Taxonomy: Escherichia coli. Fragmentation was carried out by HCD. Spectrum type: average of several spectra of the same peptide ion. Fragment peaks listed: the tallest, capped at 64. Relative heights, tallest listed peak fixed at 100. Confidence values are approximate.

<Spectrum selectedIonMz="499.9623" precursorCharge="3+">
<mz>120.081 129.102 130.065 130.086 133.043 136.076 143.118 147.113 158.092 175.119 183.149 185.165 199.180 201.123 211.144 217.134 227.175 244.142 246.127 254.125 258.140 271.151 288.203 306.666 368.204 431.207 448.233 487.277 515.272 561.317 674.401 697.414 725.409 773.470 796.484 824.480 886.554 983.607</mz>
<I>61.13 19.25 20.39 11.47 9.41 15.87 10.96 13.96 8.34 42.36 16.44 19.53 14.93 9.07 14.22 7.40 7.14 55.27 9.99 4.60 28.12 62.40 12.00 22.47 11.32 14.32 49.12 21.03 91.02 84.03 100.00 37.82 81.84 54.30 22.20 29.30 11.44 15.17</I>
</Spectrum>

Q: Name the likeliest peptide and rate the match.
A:
* RNPFPLVLLC(+57.02)LR	99%

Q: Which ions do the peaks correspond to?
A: 120.081 immonium F | 133.043 immonium C(cam) | 158.092 y1-NH3+ | 175.119 y1+ | 183.149 internal PL-CO | 199.180 internal LL-CO | 211.144 internal PL | 227.175 internal LL | 254.125 b2-NH3+ | 258.140 b4++ | 271.151 b2+ | 288.203 y2+ | 306.666 b5++ | 368.204 b3+ | 431.207 y3-NH3+ | 448.233 y3+ | 487.277 a4+ | 515.272 b4+ | 561.317 y4+ | 674.401 y5+ | 697.414 a6+ | 725.409 b6+ | 773.470 y6+ | 796.484 a7+ | 824.480 b7+ | 886.554 y7+ | 983.607 y8+